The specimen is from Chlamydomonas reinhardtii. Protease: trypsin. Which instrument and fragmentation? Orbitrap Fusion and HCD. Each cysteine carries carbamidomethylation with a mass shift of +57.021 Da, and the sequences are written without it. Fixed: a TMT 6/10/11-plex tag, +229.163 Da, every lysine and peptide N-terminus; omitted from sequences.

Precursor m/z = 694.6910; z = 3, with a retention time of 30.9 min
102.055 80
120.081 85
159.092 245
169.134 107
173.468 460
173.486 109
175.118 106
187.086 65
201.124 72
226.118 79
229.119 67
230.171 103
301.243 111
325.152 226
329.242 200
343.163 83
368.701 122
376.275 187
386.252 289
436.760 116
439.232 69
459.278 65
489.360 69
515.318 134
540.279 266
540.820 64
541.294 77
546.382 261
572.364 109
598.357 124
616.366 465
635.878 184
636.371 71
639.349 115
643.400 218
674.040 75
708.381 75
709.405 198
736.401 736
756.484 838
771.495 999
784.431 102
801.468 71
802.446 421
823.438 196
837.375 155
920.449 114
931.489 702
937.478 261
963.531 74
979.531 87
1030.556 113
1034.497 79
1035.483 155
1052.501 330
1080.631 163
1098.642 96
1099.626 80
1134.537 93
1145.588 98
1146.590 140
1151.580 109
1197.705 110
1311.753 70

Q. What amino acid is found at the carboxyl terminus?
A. R, that is, arginine.

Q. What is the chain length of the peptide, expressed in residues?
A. Length: 15 residues.

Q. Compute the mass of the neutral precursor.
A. 2081.051 Da. Working: subtract the proton mass 1.00728 from the m/z, then multiply by 3.

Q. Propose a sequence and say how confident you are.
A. VWTWEVDNSPVTYTR
Reliability: secure, 99%

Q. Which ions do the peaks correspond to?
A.
736.40  y6
931.49  b5
616.37  b3
802.45  b4
1052.50  y9
540.28  y4
937.48  y8
159.09  immonium W
329.24  b1
823.44  y7
1035.48  y9-NH3
515.32  b2
598.36  b3-H2O
368.70  y6^2+
639.35  y5
920.45  y8-NH3
1030.56  b6
301.24  a1
1151.58  y10
175.12  y1
230.17  intact tag
784.43  b4-H2O
1145.59  b7
1134.54  y10-NH3
102.06  immonium E
1034.50  y9-H2O
201.12  VT internal
439.23  y3
229.12  EV internal
Another precursor seems to contribute: QTIALPSGTVIPQGLK (3+, m/z 694.43): y1 376.28, b2 459.28, y2 489.36, y3 546.38, b3 572.36, b4 643.40, b5 756.48, y5 771.50, b9 1098.64, b10 1197.71